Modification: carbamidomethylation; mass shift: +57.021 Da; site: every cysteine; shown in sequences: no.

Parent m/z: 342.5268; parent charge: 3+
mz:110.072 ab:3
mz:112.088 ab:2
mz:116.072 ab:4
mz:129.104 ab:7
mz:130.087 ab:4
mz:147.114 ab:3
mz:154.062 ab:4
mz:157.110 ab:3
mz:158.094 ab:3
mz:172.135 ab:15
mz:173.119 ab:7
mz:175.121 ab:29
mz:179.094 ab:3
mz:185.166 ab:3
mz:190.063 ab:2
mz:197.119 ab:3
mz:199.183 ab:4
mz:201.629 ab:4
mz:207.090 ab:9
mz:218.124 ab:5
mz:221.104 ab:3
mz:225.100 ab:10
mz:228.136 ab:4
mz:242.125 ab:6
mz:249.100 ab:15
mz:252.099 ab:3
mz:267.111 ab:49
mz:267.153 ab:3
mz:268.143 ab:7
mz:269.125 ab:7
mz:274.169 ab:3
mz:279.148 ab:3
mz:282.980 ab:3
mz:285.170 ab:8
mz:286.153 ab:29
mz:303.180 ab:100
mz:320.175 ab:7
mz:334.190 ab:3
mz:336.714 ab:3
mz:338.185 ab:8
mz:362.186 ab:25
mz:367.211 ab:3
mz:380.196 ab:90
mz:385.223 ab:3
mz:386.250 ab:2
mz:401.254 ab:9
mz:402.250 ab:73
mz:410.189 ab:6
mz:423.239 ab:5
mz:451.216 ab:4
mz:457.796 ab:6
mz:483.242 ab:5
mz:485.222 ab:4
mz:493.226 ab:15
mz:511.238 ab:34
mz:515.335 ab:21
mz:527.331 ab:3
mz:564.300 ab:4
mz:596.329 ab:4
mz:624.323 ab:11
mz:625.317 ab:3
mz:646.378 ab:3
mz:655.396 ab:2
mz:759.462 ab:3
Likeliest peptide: [Acetyl]-SHIMLVQR
ID confidence: 0.99
PTMs: acetylation on the N-terminus
Calculated mass: 1024.5488 Da
Precursor mass error: +9.5 ppm
Matched intensity: 73%
Cleavages seen: 6 of 7
Organism: Homo sapiens
Observed mass: 1024.559 Da
Marked peaks:
mz:110.072 ab:3 [immonium H]
mz:112.088 ab:2 [immonium R-NH3]
mz:116.072 ab:4 [unassigned]
mz:129.104 ab:7 [unassigned]
mz:130.087 ab:4 [unassigned]
mz:147.114 ab:3 [unassigned]
mz:154.062 ab:4 [unassigned]
mz:157.110 ab:3 [y1-H2O+]
mz:158.094 ab:3 [y1-NH3+]
mz:172.135 ab:15 [unassigned]
mz:173.119 ab:7 [unassigned]
mz:175.121 ab:29 [y1+]
mz:179.094 ab:3 [unassigned]
mz:185.166 ab:3 [unassigned]
mz:190.063 ab:2 [unassigned]
mz:197.119 ab:3 [unassigned]
mz:199.183 ab:4 [unassigned]
mz:201.629 ab:4 [y3++]
mz:207.090 ab:9 [unassigned]
mz:218.124 ab:5 [unassigned]
mz:221.104 ab:3 [unassigned]
mz:225.100 ab:10 [unassigned]
mz:228.136 ab:4 [int. VQ]
mz:242.125 ab:6 [unassigned]
mz:249.100 ab:15 [b2-H2O+]
mz:252.099 ab:3 [unassigned]
mz:267.111 ab:49 [b2+]
mz:267.153 ab:3 [unassigned]
mz:268.143 ab:7 [unassigned]
mz:269.125 ab:7 [unassigned]
mz:274.169 ab:3 [unassigned]
mz:279.148 ab:3 [unassigned]
mz:282.980 ab:3 [unassigned]
mz:285.170 ab:8 [y2-H2O+]
mz:286.153 ab:29 [y2-NH3+]
mz:303.180 ab:100 [y2+]
mz:320.175 ab:7 [unassigned]
mz:334.190 ab:3 [unassigned]
mz:336.714 ab:3 [unassigned]
mz:338.185 ab:8 [unassigned]
mz:362.186 ab:25 [b3-H2O+]
mz:367.211 ab:3 [unassigned]
mz:380.196 ab:90 [b3+]
mz:385.223 ab:3 [y3-NH3+]
mz:386.250 ab:2 [unassigned]
mz:401.254 ab:9 [unassigned]
mz:402.250 ab:73 [y3+]
mz:410.189 ab:6 [unassigned]
mz:423.239 ab:5 [unassigned]
mz:451.216 ab:4 [unassigned]
mz:457.796 ab:6 [unassigned]
mz:483.242 ab:5 [a4+]
mz:485.222 ab:4 [unassigned]
mz:493.226 ab:15 [b4-H2O+]
mz:511.238 ab:34 [b4+]
mz:515.335 ab:21 [y4+]
mz:527.331 ab:3 [unassigned]
mz:564.300 ab:4 [unassigned]
mz:596.329 ab:4 [a5+]
mz:624.323 ab:11 [b5+]
mz:625.317 ab:3 [unassigned]
mz:646.378 ab:3 [y5+]
mz:655.396 ab:2 [unassigned]
mz:759.462 ab:3 [y6+]

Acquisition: The specimen is from Homo sapiens. The peptides result from digestion with trypsin. Precursors were fragmented using HCD.